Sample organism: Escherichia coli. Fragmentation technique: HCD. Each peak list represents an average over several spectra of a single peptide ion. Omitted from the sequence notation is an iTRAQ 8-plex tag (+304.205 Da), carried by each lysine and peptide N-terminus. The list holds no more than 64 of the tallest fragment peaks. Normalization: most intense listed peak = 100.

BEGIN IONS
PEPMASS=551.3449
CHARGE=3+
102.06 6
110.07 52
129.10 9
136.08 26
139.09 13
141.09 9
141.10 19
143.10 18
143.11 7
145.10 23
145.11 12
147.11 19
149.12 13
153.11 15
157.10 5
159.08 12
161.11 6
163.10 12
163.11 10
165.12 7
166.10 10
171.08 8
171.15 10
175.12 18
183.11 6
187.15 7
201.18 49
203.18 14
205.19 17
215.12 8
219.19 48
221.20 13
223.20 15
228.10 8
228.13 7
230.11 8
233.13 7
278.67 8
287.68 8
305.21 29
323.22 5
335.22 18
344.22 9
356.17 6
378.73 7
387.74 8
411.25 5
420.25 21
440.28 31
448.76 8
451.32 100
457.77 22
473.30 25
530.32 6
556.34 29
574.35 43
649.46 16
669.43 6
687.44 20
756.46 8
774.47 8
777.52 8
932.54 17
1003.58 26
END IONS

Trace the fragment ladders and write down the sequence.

The precursor at m/z 551.3449, charge 3+, has a neutral mass of 1651.013 Da.

y series, C-terminal residue first, counted from water plus a proton (19.018):
y1 451.32: +432.30 = K(+304.21)
y3 649.46: +198.14 = a mass that would fit V + V
y(n) 777.52: +128.06 = a gap (could be Q, or A + G, in either order)
Beyond the last y ion, up to the whole peptide (MH+): 874.50 = an open gap

b-ion series, N-terminus onward, starting at 1.007 (a proton):
b2 473.30: +472.29 = a gap (could be A + P, after taking off the terminal +304.21, in either order)
b3 574.35: +101.05 = T
b4 687.44: +113.09 = L/I
b5 774.47: +87.03 = S
b7 932.54: +158.07 = a gap (could be A + S, or G + T, in either order)
b8 1003.58: +71.04 = A
MH+ minus water minus the last b ion: 630.43 = an open gap

b 774.47 plus y 777.52 differs from the neutral mass plus two protons by 101.04 = T
b 932.54 plus y 777.52 differs from the neutral mass plus two protons by 57.03 = G

Together the steps give <472.29>TLSTGA<198.14>K, with each open stretch written as its mass. Leu and Ile weigh the same, so both are written L.

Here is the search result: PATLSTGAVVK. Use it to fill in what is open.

472.29 = (itraq8)-PA (calculated 472.295)
198.14 = VV (calculated 198.137)
Total: 1651.013 Da calculated, 1651.013 Da from the precursor.

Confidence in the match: 99%
What each peak is: y1 at 451.32 | y3 at 649.46 | y5 at 777.52 | b2 at 473.30 | b3 at 574.35 | b4 at 687.44 | b5 at 774.47 | b7 at 932.54 | b8 at 1003.58 | b3-H2O at 556.34 | b4-H2O at 669.43 | b5-H2O at 756.46 | int GAV at 228.13 | int TGA at 230.11 | intact tag at 305.21